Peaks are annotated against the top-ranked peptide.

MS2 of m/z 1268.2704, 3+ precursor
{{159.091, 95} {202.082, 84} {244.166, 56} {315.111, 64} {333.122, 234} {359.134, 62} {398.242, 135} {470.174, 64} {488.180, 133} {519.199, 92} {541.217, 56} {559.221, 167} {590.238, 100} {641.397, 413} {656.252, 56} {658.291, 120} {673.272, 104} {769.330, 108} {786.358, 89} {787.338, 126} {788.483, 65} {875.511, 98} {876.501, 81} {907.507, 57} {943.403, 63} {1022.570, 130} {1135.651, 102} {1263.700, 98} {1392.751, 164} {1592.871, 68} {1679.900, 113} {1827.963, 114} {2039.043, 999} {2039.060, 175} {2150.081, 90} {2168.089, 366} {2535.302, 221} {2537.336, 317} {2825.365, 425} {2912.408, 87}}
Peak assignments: 159.091 is immonium W; 202.082 is b2; 244.166 is y2; 315.111 is b3-18; 333.122 is b3; 398.242 is internal-PTAK; 488.180 is internal-PC[+57.0215]TE; 519.199 is b4; 559.221 is internal-PC[+57.0215]TEA; 590.238 is b5; 641.397 is y6; 658.291 is internal-PC[+57.0215]TEAV; 673.272 is b6-18; 786.358 is b7-18; 787.338 is b7-17; 1022.570 is y9; 1135.651 is y10; 1263.700 is y11; 1392.751 is y12; 1592.871 is y14; 1679.900 is y15; 2039.043 is y18; 2150.081 is y19-18; 2168.089 is y19; 2825.365 is y25; 2912.408 is y26
Match: NSMWATLSSPC[+57.0215]TEAVEPDFSSIEQLFSFPTAKPK (confidence 99%)
PTMs: carbamidomethylation on C11
Molecular formula: C170H256N40O55S2
Intensity explained: 75%
Observed mass: 3801.789 Da
Stretches of unproven order: N1-S2, T6-S8, P10-V15, P17-F19, S21-I22, F26-F28, P29-K32, P33-K34

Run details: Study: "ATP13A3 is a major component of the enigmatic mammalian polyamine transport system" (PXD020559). Sample source (organism): Cricetulus griseus. Sample details: strain: CHO cells; material: cells; extract: membrane fraction. The protease used was trypsin. Data were collected on Q Exactive HF. Peaks come from MaxQuant's processed lists, in which most multiply charged fragments are given as 1+.